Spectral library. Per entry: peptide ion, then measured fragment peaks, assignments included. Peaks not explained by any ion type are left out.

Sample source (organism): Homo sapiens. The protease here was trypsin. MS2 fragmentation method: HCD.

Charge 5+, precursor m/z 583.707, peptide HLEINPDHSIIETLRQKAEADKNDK
1) 129.102 <620> (y1-H2O)
2) 130.086 <178> (y1-NH3)
3) 147.112 <223> (y1)
4) 173.128 <278> (internal SI-CO)
5) 201.123 <194> (internal SI)
6) 213.086 <167> (internal PD)
7) 215.139 <446> (internal TL)
8) 223.155 <595> (a2)
9) 225.097 <148> (internal HS)
10) 243.134 <301> (internal LE)
11) 244.128 <122> (y2-H2O)
12) 251.150 <1000> (b2)
13) 253.092 <126> (internal DH)
14) 345.674 <182> (y6²⁺)
15) 362.180 <412> (b3-H2O)
16) 376.182 <219> (y3)
17) 380.191 <405> (b3)
18) 478.731 <200> (b8²⁺)
19) 493.276 <448> (b4)
20) 504.277 <322> (y4)
21) 513.243 <194> (b9-H2O²⁺)
22) 522.247 <231> (b9²⁺)
23) 569.784 <169> (b10-H2O²⁺)
24) 578.792 <128> (b10²⁺)
25) 580.103 <152> (prec-H2O⁵⁺)
26) 580.302 <397> (prec-NH3⁵⁺)
27) 580.504 <274> (prec-NH3⁵⁺ iso1)
28) 580.703 <147> (prec-NH3⁵⁺ iso2)
29) 607.319 <736> (b5)
30) 619.303 <184> (y5)
31) 690.340 <350> (y6)
32) 699.375 <208> (b18³⁺)
33) 750.382 <151> (b13²⁺)
34) 758.906 <163> (y13²⁺)
35) 759.407 <182> (y13²⁺ iso1)
36) 770.068 <143> (y20³⁺)
37) 770.400 <337> (y20³⁺ iso1)
38) 814.920 <188> (y14-NH3²⁺)
39) 819.396 <576> (b7)
40) 823.424 <385> (y14²⁺)
41) 870.966 <167> (y15-H2O²⁺)
42) 879.971 <372> (y15²⁺)
43) 890.420 <142> (y8)
44) 980.031 <178> (y17²⁺)
Estimated probability: 0.99

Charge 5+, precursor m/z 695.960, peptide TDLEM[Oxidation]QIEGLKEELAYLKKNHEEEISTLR
1) 136.076 <586> (Y immonium)
2) 175.119 <331> (y1)
3) 189.087 <729> (a2)
4) 201.123 <585> (internal IS)
5) 215.138 <386> (internal TL)
6) 217.082 <1000> (b2)
7) 229.119 <178> (internal DL)
8) 243.134 <406> (internal LE)
9) 276.101 <328> (internal M[Oxidation]Q)
10) 300.156 <195> (internal IEG)
11) 330.166 <295> (b3)
12) 358.162 <188> (internal DLE)
13) 476.281 <573> (y4)
14) 557.283 <193> (y9²⁺)
15) 589.368 <329> (y5)
16) 614.304 <253> (y10²⁺)
17) 678.349 <670> (y11²⁺)
18) 718.412 <233> (y6)
19) 742.393 <494> (y12²⁺)
20) 777.421 <209> (y19³⁺)
21) 798.942 <303> (y13²⁺)
22) 834.116 <398> (y21³⁺)
23) 847.454 <542> (y7)
24) 877.139 <173> (y22³⁺)
25) 880.471 <381> (y14²⁺)
26) 880.971 <518> (y14²⁺ iso1)
27) 915.987 <637> (y15²⁺)
28) 972.538 <333> (y16²⁺)
29) 976.501 <285> (y8)
30) 1037.059 <207> (y17²⁺)
31) 1093.073 <170> (y18-NH3²⁺)
32) 1113.564 <170> (y9)
33) 1227.607 <234> (y10)
34) 1355.703 <203> (y11)
35) 1356.710 <244> (y11 iso1)
Estimated probability: 0.99

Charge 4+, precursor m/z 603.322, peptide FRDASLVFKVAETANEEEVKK
1) 120.081 <191> (F immonium)
2) 129.102 <1000> (y1-H2O)
3) 130.086 <75> (y1-NH3)
4) 147.113 <206> (y1)
5) 201.087 <80> (internal AE)
6) 201.123 <83> (internal SL)
7) 228.171 <69> (internal KV)
8) 244.092 <90> (internal NE)
9) 257.197 <88> (y2-H2O)
10) 259.092 <102> (internal EE)
11) 275.208 <302> (y2)
12) 276.171 <151> (internal FK)
13) 372.200 <105> (y6-H2O²⁺)
14) 374.276 <206> (y3)
15) 419.205 <75> (b3)
16) 502.179 <72> (internal NEEE)
17) 503.317 <157> (y4)
18) 559.260 <78> (b5-H2O)
19) 573.326 <107> (b10-H2O²⁺)
20) 577.273 <338> (b5)
21) 582.329 <207> (b10²⁺)
22) 614.353 <82> (y5-H2O)
23) 617.854 <93> (b11²⁺)
24) 632.359 <191> (y5)
25) 662.362 <237> (a6)
26) 682.376 <115> (b12²⁺)
27) 682.876 <125> (b12²⁺ iso1)
28) 690.354 <762> (b6)
29) 723.895 <88> (b13-H2O²⁺)
30) 789.425 <624> (b7)
31) 858.423 <127> (y7-NH3)
32) 875.448 <227> (y7)
33) 908.497 <178> (y16-H2O²⁺)
34) 936.492 <558> (b8)
Estimated probability: 0.99

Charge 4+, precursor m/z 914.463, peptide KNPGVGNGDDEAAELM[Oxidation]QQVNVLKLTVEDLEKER
1) 175.120 <569> (y1)
2) 243.145 <648> (b2)
3) 542.241 <541> (b11²⁺)
4) 577.755 <283> (b12²⁺)
5) 671.388 <485> (y11-H2O²⁺)
6) 674.388 <477> (y5)
7) 789.415 <306> (y6)
8) 884.013 <332> (y15-H2O²⁺)
9) 918.457 <697> (y7)
10) 948.534 <588> (y16-NH3²⁺)
11) 954.428 <418> (b10)
12) 957.048 <734> (y16²⁺)
13) 1012.568 <739> (y17-NH3²⁺)
14) 1017.530 <960> (y8)
15) 1021.078 <511> (y17²⁺)
16) 1062.593 <283> (y18-CH4SO²⁺)
17) 1063.095 <662> (y18-CH4SO²⁺ iso1)
18) 1083.480 <666> (b11)
19) 1094.589 <678> (y18²⁺)
20) 1118.582 <889> (y9)
21) 1154.532 <301> (b12)
22) 1225.550 <418> (b13)
23) 1231.654 <1000> (y10)
24) 1354.597 <465> (b14)
25) 1359.761 <885> (y11)
26) 1472.856 <573> (y12)
27) 1685.963 <565> (y14)
Estimated probability: 0.99